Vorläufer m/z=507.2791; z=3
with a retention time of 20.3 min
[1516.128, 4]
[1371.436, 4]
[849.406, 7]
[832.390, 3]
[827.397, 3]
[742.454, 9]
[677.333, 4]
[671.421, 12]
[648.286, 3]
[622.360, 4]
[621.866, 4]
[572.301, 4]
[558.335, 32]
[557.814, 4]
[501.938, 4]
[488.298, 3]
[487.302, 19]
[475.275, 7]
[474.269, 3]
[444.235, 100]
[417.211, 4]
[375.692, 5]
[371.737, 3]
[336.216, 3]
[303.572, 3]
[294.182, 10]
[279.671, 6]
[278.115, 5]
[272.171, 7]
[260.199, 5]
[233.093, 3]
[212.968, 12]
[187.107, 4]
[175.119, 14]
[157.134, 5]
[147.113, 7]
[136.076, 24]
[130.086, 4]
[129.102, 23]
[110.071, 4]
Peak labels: y1 +R (175.119), y2 +P (272.171), y4 +SK (487.302), y5 +A (558.335), y5 2+ (279.671), y6 +I (671.421), y6 2+ (336.216), y7 +A (742.454), y7 2+ (371.737), y11 2+ (557.814), y12 2+ +K (621.866), b2 +YN (278.115), b8 (849.406), b8-NH3 (832.390), immonium Y (136.076)
Top candidate: YNKDGSIAIASKPR, 0.99
Chemical formula: C66H110N20O21; Theoretical neutral mass: 1518.8154 Da; Share of listed intensity explained: 40%; Bonds covered: 8 of 13; Protein: Succinyl-CoA:3-ketoacid-coenzyme A transferase (OXCT1, A0A3Q1LIX4); Organism: Bos taurus; Neutral mass: 1518.815 Da

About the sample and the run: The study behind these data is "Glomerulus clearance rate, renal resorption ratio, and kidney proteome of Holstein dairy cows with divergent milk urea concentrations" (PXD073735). The analysed material came from Bos taurus. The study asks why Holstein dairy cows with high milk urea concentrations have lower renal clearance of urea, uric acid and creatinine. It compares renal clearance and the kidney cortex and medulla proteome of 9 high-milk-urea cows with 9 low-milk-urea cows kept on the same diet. Conditions of this sample: strain: German Holstein; material: kidney cortex and medulla; medium: total mixed ration, 15% crude protein. enzyme=trypsin. Instrument of acquisition: Q Exactive HF.